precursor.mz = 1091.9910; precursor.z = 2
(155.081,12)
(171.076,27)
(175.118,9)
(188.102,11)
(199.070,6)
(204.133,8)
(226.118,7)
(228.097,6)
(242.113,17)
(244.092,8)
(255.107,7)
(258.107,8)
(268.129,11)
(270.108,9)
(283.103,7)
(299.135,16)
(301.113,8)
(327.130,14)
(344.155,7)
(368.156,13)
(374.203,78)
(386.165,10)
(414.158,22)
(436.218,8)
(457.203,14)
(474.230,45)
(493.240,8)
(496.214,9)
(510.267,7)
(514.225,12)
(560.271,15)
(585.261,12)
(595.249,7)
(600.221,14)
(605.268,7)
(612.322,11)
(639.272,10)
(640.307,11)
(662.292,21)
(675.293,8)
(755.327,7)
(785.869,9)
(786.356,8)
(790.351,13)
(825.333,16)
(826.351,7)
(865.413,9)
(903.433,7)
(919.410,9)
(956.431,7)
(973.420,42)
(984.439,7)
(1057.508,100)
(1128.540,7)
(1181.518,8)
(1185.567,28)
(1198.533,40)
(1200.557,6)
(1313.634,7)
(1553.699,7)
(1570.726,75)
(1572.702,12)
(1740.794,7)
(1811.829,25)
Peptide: GDAGAP[Oxidation]GAP[Oxidation]GSQGAPGLQGMP[Oxidation]GER
Match confidence: favoured, 70%
Close rivals: -
Precursor neutral mass: 2181.967 Da
Assignments: 1057.508: y10; 1570.726: y16; 474.230: y4; 1185.567: y12; 171.076: internal P[Oxidation]G; 1811.829: y19; 662.292: y6; 242.113: internal GAP[Oxidation]; 299.135: internal GAP[Oxidation]G; 457.203: y4-NH3; 790.351: y7; 155.081: internal PG; 514.225: internal P[Oxidation]GSQGA; 386.165: internal P[Oxidation]GSQ; 785.869: y16^2+; 175.118: y1; 301.113: b4; 244.092: b3; 258.107: internal P[Oxidation]GS; 226.118: internal GAP; 344.155: y3-NH3; 605.268: y5; 1553.699: y16-NH3; 1313.634: y13; 283.103: b4-H2O; 1128.540: y11; 595.249: b8-H2O; 903.433: y8

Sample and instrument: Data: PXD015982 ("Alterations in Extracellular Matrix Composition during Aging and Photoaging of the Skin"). The sample was sourced from Homo sapiens. Sample conditions: material: skin, hip; extract: insoluble ECM fraction (CNBr digest). The digesting enzyme was trypsin. Source instrument: LTQ Orbitrap Velos.